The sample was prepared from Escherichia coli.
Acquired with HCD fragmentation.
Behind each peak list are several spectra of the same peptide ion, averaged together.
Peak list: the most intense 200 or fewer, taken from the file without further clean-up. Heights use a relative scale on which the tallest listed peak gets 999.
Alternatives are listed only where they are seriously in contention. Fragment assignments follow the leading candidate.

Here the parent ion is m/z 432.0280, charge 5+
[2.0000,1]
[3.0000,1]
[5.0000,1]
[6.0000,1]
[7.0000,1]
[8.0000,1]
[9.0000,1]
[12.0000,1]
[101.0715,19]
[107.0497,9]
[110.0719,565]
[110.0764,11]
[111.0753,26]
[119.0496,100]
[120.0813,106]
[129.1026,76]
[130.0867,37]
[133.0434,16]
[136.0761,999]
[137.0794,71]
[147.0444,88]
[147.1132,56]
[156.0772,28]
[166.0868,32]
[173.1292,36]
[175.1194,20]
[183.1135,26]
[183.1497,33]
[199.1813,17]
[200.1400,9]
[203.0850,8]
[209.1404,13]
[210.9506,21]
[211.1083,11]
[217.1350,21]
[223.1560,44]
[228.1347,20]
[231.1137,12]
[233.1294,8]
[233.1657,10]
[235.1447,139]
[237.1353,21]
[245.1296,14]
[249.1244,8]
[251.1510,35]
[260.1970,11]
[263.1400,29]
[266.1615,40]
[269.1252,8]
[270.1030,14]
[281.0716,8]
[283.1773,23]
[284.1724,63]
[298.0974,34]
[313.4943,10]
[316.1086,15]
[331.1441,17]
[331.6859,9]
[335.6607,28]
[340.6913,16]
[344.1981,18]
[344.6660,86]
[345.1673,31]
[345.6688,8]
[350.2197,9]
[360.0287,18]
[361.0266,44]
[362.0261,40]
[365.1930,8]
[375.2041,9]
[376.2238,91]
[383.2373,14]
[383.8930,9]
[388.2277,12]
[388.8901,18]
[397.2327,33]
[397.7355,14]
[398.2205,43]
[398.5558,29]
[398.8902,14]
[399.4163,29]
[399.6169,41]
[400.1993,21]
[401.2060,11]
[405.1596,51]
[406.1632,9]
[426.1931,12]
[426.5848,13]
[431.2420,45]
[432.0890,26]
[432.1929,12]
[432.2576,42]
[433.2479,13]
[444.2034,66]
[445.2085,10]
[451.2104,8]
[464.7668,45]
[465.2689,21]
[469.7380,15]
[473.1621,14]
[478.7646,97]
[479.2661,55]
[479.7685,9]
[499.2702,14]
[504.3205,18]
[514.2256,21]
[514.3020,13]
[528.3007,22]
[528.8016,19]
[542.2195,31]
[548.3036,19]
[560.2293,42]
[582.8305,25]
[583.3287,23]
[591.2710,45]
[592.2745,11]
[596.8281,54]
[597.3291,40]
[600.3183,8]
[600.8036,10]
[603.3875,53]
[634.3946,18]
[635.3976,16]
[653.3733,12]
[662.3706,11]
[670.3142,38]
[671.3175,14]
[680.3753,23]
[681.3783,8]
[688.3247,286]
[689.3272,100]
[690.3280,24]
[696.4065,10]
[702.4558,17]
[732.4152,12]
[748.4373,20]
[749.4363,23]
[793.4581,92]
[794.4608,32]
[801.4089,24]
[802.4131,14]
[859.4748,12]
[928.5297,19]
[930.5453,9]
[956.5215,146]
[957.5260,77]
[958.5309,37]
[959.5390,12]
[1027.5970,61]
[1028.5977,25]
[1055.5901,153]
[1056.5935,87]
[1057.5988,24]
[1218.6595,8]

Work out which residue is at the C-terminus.
K = lysine.

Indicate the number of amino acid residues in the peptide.
17 residues long.

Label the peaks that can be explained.
y1 +K 147.11, y2 +H 284.17, y3 +C(cam) 444.20, y4 +F 591.27, y5 +P 688.32, y5++ 344.67, y6 +I 801.41, y7++ +H 469.74, y7+++ 313.49, y9++ +YV 600.80, y16^5 399.42, b8 956.52, b8++ 478.76, b10 +YV 1218.66, y1-H2O 129.10, y1-NH3 130.09, y2-H2O 266.16, y3-H2O 426.19, a2 233.13, a8 928.53, int VH-CO 209.14, int PF-CO 217.14, int HI-CO 223.16, int YV-CO 235.14, int VH 237.14, int PF 245.13, int HI 251.15, int YV 263.14, int C(cam)H-CO 270.10, int C(cam)H 298.10, int VHI 350.22, int LYV 376.22, int YVH 400.20, int PFC(cam) 405.16, int PFC(cam)H 542.22, int PERPLS 680.38, Imm-H 110.07, Imm-F 120.08, Imm-C(cam) 133.04, Imm-Y 136.08, Imm-H M+1 111.08, Imm-Y M+1 137.08, y5++ M+1 345.17, y5++ M+2 345.67, y16^5 M+1 399.62, int YVH M+1 401.21, int PFC(cam) M+1 406.16, y3 M+1 445.21, b8++ M+1 479.27, b8++ M+2 479.77, y4 M+1 592.27, int PERPLS M+1 681.38, y5 M+1 689.33, y5 M+2 690.33, y6 M+1 802.41, b8 M+1 957.53, b8 M+2 958.53, b8 M+3 959.54

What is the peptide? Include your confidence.
1. YPERPLSLYVHIPFC(cam)HK [99%]